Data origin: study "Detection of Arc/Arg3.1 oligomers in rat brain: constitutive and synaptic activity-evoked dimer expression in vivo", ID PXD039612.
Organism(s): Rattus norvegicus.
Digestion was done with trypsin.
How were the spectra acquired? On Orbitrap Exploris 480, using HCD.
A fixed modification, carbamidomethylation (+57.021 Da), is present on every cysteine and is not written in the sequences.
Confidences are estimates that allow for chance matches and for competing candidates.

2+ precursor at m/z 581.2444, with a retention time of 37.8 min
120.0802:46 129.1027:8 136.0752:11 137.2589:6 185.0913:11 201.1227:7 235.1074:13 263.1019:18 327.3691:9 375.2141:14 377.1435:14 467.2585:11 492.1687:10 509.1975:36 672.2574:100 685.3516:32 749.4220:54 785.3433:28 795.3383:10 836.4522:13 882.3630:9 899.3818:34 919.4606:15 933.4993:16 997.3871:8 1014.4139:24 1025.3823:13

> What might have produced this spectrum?
FDNLYCCR[+14.0157]
Certainty: 90%
Alternatives: none found

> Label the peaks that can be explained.
- imm(F), 120.0802
- imm(Y), 136.0752
- a2+, 235.1074
- b2+, 263.1019
- b3+, 377.1435
- y3-NH3+, 492.1687
- y3+, 509.1975
- y4+, 672.2574
- y5+, 785.3433
- y6-NH3+, 882.3630
- y6+, 899.3818
- y7-NH3+, 997.3871
- y7+, 1014.4139

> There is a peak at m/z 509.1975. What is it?
Peak at m/z 509.1975, assigned y3+: the last 3 residues (CCR), charge 1+.

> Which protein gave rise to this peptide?
S-adenosylhomocysteine hydrolase-like protein 1 (Ahcyl1, B5DFN2), residues 240 to 247 (not unique: other genes encoding it, 1).